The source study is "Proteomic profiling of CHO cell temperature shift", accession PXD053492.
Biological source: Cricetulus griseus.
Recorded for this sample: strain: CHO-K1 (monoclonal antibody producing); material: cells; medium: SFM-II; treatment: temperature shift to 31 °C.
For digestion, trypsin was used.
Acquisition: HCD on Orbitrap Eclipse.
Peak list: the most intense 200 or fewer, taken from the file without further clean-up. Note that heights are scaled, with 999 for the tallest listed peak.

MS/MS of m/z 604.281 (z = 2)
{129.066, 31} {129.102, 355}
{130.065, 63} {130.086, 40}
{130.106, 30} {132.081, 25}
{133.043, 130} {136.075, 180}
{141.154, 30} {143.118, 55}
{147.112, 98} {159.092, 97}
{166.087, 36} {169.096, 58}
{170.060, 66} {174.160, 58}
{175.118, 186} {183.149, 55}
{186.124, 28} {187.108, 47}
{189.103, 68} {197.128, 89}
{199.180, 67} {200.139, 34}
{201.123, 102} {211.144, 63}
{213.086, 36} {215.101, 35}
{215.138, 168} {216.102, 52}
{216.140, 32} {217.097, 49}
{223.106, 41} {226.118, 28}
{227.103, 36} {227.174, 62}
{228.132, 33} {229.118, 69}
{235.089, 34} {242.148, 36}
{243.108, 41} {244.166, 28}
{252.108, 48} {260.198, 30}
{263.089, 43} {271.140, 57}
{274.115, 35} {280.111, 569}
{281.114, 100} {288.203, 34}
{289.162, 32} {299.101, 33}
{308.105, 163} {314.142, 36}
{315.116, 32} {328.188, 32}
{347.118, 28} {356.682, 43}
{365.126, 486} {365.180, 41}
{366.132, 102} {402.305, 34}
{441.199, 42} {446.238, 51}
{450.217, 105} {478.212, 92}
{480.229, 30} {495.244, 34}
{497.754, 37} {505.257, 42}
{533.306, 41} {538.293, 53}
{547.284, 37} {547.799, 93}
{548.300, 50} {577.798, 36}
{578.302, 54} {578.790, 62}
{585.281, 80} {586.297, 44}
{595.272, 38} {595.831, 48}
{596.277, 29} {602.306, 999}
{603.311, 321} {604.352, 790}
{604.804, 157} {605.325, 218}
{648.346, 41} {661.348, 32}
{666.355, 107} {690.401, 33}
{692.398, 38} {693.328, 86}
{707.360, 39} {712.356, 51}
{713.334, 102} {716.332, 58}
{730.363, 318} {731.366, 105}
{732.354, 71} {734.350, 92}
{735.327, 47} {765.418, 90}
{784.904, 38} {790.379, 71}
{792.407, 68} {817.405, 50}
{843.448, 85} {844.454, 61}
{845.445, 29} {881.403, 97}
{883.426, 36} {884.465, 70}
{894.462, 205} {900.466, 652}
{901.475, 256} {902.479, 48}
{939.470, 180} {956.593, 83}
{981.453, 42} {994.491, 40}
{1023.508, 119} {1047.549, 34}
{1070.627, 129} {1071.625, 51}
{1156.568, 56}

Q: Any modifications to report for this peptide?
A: Yes. Present: carbamidomethylation on C1 and carbamidomethylation on C8.

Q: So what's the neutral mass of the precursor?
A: 1206.547 Da, from (m/z − 1.00728) × 2.

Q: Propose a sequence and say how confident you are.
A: C(+57.02)FGLQPGC(+57.02)LR
Match confidence: high

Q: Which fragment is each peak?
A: a1 at 133.043, y1 at 175.118, internal QP at 226.118, internal LQ at 242.148, a2 at 280.111, a2 iso1 at 281.114, y2 at 288.203, b2 at 308.105, b3-H2O at 347.118, b3 at 365.126, b3 iso1 at 366.132, internal FGLQ at 446.238, a4 at 450.217, b4 at 478.212, y4 at 505.257, y5-NH3 at 585.281, y5 at 602.306, y5 iso1 at 603.311, y6-NH3 at 713.334, y6 at 730.363, y6 iso1 at 731.366, y7 at 843.448, y7 iso1 at 844.454, y8 at 900.466, y8 iso1 at 901.475, y8 iso2 at 902.479

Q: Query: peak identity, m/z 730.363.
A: Peak m/z 730.363 -> y6: the last 6 residues (QPGCLR), charge 1+.